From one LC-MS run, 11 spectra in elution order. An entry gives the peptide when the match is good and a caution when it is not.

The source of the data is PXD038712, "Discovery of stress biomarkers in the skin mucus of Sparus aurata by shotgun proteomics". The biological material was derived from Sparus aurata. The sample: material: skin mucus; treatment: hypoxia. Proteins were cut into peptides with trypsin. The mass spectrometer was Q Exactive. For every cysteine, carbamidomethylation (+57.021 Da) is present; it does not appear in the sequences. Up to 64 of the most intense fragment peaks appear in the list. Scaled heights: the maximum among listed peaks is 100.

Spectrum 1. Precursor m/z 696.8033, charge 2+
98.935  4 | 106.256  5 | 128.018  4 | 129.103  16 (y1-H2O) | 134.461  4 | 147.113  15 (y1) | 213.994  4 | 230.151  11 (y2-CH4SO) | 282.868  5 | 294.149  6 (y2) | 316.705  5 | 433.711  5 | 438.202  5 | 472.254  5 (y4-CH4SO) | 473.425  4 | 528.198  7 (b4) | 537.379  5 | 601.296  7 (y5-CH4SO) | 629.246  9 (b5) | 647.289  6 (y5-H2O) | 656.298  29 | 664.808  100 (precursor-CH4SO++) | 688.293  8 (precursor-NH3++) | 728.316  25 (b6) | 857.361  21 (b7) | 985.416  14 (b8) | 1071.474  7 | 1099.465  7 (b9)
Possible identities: {"CRN(-17.03)NTVEQNM(+15.99)K": "35%", "CRNN(-17.03)TVEQNM(+15.99)K": "35%"}

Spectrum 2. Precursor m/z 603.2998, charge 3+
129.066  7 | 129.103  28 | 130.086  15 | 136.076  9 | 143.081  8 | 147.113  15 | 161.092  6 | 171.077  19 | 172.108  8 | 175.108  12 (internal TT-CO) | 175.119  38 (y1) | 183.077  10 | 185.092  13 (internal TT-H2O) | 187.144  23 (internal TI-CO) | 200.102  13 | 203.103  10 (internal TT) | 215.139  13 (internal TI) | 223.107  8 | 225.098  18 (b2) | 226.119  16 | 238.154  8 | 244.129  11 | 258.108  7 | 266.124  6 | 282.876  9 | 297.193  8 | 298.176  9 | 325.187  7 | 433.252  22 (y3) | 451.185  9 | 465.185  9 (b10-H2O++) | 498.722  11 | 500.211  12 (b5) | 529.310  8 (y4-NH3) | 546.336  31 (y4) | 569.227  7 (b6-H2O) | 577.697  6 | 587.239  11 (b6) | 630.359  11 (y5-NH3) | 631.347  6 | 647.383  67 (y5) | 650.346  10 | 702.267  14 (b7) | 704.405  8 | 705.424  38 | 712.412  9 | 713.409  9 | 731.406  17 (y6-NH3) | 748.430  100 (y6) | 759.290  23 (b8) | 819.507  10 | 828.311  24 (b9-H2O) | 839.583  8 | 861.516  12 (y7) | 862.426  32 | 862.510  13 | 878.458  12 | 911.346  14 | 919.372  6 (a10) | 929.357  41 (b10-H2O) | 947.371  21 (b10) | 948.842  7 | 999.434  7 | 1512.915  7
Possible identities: {"HSSTSSDGSTITTITR(+0.98)R": "85%"}
Modified residues: citrullination on R16; Chemical formula: C71H122N24O31

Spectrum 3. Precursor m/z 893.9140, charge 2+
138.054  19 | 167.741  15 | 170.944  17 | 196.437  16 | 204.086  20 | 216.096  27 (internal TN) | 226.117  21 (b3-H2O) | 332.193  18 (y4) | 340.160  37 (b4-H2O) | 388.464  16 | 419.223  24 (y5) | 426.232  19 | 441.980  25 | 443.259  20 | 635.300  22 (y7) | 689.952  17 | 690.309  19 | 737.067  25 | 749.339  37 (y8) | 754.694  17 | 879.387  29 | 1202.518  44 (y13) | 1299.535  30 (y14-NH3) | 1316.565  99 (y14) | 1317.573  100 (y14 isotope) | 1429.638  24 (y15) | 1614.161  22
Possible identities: {"AATNINN(-17.03)GGLENSESGGAK": "35%"}

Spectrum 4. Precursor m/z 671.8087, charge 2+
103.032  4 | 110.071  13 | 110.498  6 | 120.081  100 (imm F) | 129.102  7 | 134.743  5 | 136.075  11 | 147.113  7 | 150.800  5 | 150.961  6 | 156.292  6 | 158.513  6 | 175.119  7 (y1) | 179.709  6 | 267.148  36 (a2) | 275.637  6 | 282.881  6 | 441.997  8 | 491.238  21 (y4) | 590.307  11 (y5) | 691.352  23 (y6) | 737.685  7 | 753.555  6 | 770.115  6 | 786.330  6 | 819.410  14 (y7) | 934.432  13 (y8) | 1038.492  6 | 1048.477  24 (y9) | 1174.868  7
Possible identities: {"FFNDQTVGQMR": "90%"}
Modified residues: none; Chemical formula: C58H87N17O18S

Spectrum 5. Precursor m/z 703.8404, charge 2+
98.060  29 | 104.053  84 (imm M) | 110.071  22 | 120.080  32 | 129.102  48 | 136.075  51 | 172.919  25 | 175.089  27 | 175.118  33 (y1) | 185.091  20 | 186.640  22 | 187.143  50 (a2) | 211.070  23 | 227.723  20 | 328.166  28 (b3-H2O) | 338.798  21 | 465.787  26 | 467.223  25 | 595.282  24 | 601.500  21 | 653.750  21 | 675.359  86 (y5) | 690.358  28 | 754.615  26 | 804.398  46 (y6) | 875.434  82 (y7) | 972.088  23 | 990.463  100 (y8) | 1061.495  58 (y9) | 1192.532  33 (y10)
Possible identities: {"LTMADAELNCIR": "99%"}
Modified residues: only the fixed ones; Chemical formula: C57H99N17O20S2

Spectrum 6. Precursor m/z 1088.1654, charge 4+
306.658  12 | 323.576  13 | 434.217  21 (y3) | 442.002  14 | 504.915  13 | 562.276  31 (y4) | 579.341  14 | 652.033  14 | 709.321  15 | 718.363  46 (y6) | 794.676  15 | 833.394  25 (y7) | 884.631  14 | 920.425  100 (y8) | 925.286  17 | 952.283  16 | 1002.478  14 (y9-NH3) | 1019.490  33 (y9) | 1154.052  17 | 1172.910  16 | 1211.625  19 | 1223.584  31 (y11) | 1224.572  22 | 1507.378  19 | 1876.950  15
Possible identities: {"TCDGTCASFSYPSTCSESCFEGCQCDAGFVSDGVQCVR picked at isotope +1": "60%"}

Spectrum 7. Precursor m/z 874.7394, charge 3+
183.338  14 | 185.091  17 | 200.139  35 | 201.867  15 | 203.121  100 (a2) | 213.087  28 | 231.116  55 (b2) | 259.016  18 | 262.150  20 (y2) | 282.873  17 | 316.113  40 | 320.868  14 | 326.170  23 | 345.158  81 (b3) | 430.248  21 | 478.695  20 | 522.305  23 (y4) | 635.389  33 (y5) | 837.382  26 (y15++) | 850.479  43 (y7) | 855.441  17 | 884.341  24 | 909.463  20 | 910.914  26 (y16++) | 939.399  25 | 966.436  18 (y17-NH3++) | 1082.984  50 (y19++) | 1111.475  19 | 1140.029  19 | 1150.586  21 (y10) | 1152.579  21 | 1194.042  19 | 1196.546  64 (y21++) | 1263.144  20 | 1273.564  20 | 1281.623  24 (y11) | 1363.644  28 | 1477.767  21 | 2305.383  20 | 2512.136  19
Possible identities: {"MVNISEQFGPTDMGNESQIFISR with a sodium ion in place of a proton (+21.982 Da); the site is not settled": "90%"}

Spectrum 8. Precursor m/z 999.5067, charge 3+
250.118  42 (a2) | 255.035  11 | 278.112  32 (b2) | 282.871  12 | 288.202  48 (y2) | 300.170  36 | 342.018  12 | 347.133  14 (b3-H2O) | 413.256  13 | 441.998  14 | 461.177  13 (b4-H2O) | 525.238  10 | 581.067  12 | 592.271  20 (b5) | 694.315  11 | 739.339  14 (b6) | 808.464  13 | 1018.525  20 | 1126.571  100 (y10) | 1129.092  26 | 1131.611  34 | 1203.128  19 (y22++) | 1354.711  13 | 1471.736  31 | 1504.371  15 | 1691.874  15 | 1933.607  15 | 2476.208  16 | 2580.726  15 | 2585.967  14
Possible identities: {"NYSNIFPPSATLHLSN(+0.98)IPPSVVEDDLR": "40%", "NYSNIFPPSATLHLSNIPPSVVEDDLR picked at isotope +1": "40%"}

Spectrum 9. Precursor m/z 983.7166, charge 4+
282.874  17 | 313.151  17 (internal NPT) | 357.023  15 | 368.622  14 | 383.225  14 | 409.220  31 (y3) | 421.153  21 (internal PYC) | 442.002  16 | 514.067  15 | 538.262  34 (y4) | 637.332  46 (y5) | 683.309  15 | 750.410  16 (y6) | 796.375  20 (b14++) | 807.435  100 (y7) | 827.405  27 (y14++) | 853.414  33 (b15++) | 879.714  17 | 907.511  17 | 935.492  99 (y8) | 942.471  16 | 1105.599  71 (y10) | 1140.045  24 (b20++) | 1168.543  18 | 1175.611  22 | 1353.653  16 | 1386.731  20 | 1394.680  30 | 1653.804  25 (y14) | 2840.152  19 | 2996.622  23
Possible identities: {"LPPDYQ(+0.98)AAHHEFALNFNPTNPYCQGIQGIVEAYR": "30%", "LPPDYQAAHHEFALN(+0.98)FNPTNPYCQGIQGIVEAYR": "30%", "LPPDYQAAHHEFALNFN(+0.98)PTNPYCQGIQGIVEAYR": "10%", "LPPDYQAAHHEFALNFNPTN(+0.98)PYCQGIQGIVEAYR": "5%"}

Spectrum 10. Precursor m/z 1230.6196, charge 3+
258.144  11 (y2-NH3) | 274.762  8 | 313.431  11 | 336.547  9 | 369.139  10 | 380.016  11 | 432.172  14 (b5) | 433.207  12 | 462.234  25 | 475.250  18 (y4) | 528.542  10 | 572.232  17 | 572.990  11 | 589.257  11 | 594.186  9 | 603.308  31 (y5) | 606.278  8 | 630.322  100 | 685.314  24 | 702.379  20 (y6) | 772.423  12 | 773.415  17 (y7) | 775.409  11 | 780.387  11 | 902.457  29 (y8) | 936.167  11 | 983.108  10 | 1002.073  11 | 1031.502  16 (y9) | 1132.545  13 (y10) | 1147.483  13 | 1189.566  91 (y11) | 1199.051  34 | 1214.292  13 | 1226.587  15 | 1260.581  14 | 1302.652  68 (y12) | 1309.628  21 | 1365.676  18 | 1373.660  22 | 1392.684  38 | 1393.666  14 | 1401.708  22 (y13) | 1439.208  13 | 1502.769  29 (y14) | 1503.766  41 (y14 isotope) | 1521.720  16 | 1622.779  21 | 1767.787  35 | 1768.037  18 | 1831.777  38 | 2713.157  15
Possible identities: {"DSTGARIIFPTADDKDQELITVIGTEEAVQEAQK picked at isotope +1": "60%", "DSTGARIIFPTADDKDQ(+0.98)ELITVIGTEEAVQEAQK": "30%"}

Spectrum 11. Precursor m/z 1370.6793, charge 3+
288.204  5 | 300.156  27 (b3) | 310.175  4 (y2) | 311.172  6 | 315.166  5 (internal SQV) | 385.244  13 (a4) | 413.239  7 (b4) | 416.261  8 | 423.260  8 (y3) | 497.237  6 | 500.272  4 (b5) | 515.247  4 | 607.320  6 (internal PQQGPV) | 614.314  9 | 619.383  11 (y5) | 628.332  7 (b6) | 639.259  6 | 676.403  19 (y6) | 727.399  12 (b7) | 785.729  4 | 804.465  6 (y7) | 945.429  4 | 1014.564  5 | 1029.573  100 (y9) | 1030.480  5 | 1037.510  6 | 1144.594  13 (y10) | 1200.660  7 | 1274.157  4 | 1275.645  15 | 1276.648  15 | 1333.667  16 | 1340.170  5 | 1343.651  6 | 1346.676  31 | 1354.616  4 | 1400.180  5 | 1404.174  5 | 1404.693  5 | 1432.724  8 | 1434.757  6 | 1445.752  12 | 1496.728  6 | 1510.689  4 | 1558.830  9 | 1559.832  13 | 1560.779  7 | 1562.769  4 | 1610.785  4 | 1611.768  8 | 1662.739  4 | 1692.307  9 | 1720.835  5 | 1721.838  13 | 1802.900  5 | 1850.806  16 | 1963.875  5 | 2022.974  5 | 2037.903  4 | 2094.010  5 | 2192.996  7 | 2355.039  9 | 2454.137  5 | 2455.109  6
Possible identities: {"LADISQVYTQN(+0.98)AEMRPLGCCM(+15.99)ILVAIDPQQGPVLYK picked at isotope +1": "40%", "LADISQVYTQNAEMRPLGCCM(+15.99)ILVAIDPQQGPVLYK picked at isotope +2": "30%", "LADISQVYTQ(+0.98)NAEMRPLGCCM(+15.99)ILVAIDPQQGPVLYK picked at isotope +1": "10%", "LADISQVYTQNAEM(+15.99)RPLGCCMILVAIDPQQGPVLYK picked at isotope +2": "10%"}